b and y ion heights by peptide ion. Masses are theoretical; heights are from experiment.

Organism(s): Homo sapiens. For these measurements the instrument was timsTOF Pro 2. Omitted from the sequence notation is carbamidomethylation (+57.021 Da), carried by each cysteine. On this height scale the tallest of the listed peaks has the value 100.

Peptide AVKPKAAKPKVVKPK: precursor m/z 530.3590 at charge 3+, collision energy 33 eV
<p m="299.208" h="100"/> b3
<p m="244.166" h="86"/> y2
<p m="923.640" h="75"/> y8
<p m="372.261" h="65"/> y3
<p m="698.492" h="60"/> y6
<p m="524.355" h="38"/> b5
<p m="595.393" h="33"/> b6
<p m="570.397" h="19"/> y5
<p m="994.677" h="19"/> y9
<p m="471.329" h="16"/> y4
<p m="795.545" h="16"/> y7
<p m="1065.714" h="16"/> y10

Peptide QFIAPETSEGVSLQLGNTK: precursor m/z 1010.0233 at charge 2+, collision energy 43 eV
<p m="1003.473" h="100"/> b9
<p m="557.308" h="82"/> b5
<p m="419.225" h="73"/> y4
<p m="389.218" h="55"/> b3
<p m="1630.828" h="49"/> y16
<p m="1559.791" h="47"/> y15
<p m="860.484" h="22"/> y8
<p m="1016.573" h="22"/> y10
<p m="276.134" h="20"/> b2
<p m="660.367" h="20"/> y6
<p m="787.398" h="20"/> b7

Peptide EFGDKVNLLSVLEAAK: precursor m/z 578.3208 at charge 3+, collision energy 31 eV
<p m="531.314" h="100"/> y5
<p m="418.230" h="58"/> y4
<p m="289.187" h="51"/> y3
<p m="903.457" h="51"/> b8
<p m="717.414" h="47"/> y7
<p m="630.382" h="30"/> y6
<p m="676.330" h="29"/> b6
<p m="1057.625" h="26"/> y10
<p m="700.411" h="23"/> y13++
<p m="943.582" h="10"/> y9

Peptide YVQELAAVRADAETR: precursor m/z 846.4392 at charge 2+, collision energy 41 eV
<p m="591.273" h="100"/> y5
<p m="476.246" h="72"/> y4
<p m="662.310" h="48"/> y6
<p m="263.139" h="45"/> b2
<p m="276.167" h="38"/> y2
<p m="1216.632" h="22"/> b11
<p m="1517.759" h="18"/> b14
<p m="1416.712" h="17"/> b13

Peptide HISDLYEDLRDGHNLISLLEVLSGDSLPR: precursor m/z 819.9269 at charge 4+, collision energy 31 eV
<p m="644.336" h="100"/> y6
<p m="272.172" h="96"/> y2
<p m="731.368" h="95"/> y7
<p m="649.869" h="75"/> y12++
<p m="453.209" h="63"/> b4
<p m="844.452" h="45"/> y8
<p m="989.984" h="45"/> b17++
<p m="973.426" h="44"/> b8
<p m="1072.563" h="43"/> y10
<p m="1046.526" h="37"/> b18++
<p m="1217.124" h="34"/> b21++
<p m="422.730" h="29"/> y8++
<p m="593.327" h="26"/> y11++
<p m="1498.848" h="25"/> y14
<p m="385.256" h="24"/> y3
<p m="1385.763" h="24"/> y13
<p m="889.926" h="23"/> b15++
<p m="472.288" h="21"/> y4
<p m="943.521" h="20"/> y9
<p m="1185.647" h="20"/> y11
<p m="946.469" h="19"/> b16++
<p m="536.785" h="12"/> y10++
<p m="1103.069" h="11"/> b19++
<p m="1167.590" h="11"/> b20++
<p m="587.315" h="10"/> y5

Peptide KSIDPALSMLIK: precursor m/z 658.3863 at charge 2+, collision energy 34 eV
<p m="872.527" h="100"/> y8
<p m="591.353" h="58"/> y5
<p m="329.218" h="51"/> b3
<p m="987.554" h="46"/> y9
<p m="444.245" h="41"/> b4
<p m="1187.670" h="41"/> y11
<p m="1169.660" h="40"/> b11
<p m="943.492" h="36"/> b9
<p m="504.321" h="27"/> y4
<p m="612.335" h="12"/> b6
<p m="1056.576" h="12"/> b10

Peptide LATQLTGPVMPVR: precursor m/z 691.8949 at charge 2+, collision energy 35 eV
<p m="698.402" h="100"/> y6
<p m="274.187" h="76"/> y2
<p m="371.240" h="70"/> y3
<p m="414.235" h="67"/> b4
<p m="856.471" h="65"/> y8
<p m="755.423" h="57"/> y7
<p m="969.555" h="38"/> y9
<p m="881.509" h="35"/> b9
<p m="1198.661" h="30"/> y11
<p m="527.319" h="26"/> b5
<p m="1097.614" h="25"/> y10
<p m="502.281" h="23"/> y4
<p m="601.349" h="10"/> y5
<p m="628.366" h="10"/> b6

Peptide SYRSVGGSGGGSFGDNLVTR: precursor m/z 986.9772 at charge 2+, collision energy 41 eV
<p m="375.235" h="100"/> y3
<p m="494.236" h="66"/> b4
<p m="602.362" h="52"/> y5
<p m="1065.532" h="44"/> y10
<p m="488.319" h="32"/> y4
<p m="1371.592" h="31"/> b15
<p m="1598.719" h="30"/> b17
<p m="908.422" h="26"/> b10
<p m="1052.476" h="13"/> b12

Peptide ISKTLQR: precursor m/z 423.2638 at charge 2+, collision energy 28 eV
<p m="517.309" h="100"/> y4
<p m="732.436" h="70"/> y6
<p m="645.404" h="58"/> y5
<p m="416.262" h="34"/> y3
<p m="303.178" h="23"/> y2

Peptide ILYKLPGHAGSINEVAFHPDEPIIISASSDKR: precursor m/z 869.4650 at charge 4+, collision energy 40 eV
<p m="497.298" h="100"/> b9++
<p m="631.418" h="74"/> b5
<p m="832.462" h="73"/> b16++
<p m="974.526" h="69"/> b18++
<p m="303.214" h="67"/> y2
<p m="750.374" h="61"/> y7
<p m="545.317" h="56"/> y10++
<p m="1527.801" h="36"/> y14
<p m="1169.605" h="34"/> y21++
<p m="663.342" h="31"/> y6
<p m="1193.613" h="30"/> b22++
<p m="922.551" h="29"/> b8
<p m="1250.155" h="14"/> b23++

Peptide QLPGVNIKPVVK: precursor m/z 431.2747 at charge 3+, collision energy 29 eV
<p m="953.614" h="100"/> y9
<p m="525.837" h="46"/> y10++
<p m="683.481" h="41"/> y6
<p m="442.302" h="32"/> y4
<p m="448.800" h="28"/> y8++
<p m="339.203" h="15"/> b3
<p m="570.397" h="13"/> y5
<p m="797.524" h="13"/> y7